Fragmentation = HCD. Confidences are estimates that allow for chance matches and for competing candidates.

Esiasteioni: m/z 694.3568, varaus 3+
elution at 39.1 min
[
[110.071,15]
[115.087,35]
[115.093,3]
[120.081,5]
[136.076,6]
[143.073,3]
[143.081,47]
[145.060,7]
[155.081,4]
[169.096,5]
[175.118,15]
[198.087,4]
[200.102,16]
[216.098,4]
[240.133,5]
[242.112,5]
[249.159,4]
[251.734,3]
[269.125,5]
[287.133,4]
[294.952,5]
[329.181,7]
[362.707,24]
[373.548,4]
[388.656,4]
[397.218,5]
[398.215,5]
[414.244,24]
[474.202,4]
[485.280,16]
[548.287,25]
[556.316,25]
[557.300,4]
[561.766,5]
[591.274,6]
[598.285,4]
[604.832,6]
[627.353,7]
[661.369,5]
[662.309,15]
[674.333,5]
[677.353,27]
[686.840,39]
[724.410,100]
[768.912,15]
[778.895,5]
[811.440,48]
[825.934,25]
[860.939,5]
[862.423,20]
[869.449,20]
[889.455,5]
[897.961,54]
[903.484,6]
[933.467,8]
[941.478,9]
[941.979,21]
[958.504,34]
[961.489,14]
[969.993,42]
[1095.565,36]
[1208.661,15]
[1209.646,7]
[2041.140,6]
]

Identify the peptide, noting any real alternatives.
AAGSGSNSQLLHFSPAAAPAAR
Match probability: 99%

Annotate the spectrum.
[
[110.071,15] immonium H
[115.087,35] a2+
[115.093,3] ?
[120.081,5] immonium F
[136.076,6] ?
[143.073,3] ?
[143.081,47] b2+
[145.060,7] int GS
[155.081,4] ?
[169.096,5] int PA
[175.118,15] y1+
[198.087,4] int SQ-H2O
[200.102,16] b3+
[216.098,4] int SQ
[240.133,5] int PAA
[242.112,5] ?
[249.159,4] ?
[251.734,3] ?
[269.125,5] b4-H2O+
[287.133,4] b4+
[294.952,5] ?
[329.181,7] int SQL
[362.707,24] y8++
[373.548,4] ?
[388.656,4] ?
[397.218,5] y4-NH3+
[398.215,5] int LHF
[414.244,24] y4+
[474.202,4] ?
[485.280,16] y5+
[548.287,25] y11++
[556.316,25] y6+
[557.300,4] ?
[561.766,5] ?
[591.274,6] ?
[598.285,4] ?
[604.832,6] y12++
[627.353,7] y7+
[661.369,5] y13++
[662.309,15] ?
[674.333,5] ?
[677.353,27] ?
[686.840,39] ?
[724.410,100] y8+
[768.912,15] y15++
[778.895,5] ?
[811.440,48] y9+
[825.934,25] y16++
[860.939,5] y17-NH3++
[862.423,20] ?
[869.449,20] y17++
[889.455,5] y18-NH3++
[897.961,54] y18++
[903.484,6] ?
[933.467,8] ?
[941.478,9] y19++
[941.979,21] ?
[958.504,34] y10+
[961.489,14] ?
[969.993,42] y20++
[1095.565,36] y11+
[1208.661,15] ?
[1209.646,7] ?
[2041.140,6] ?
]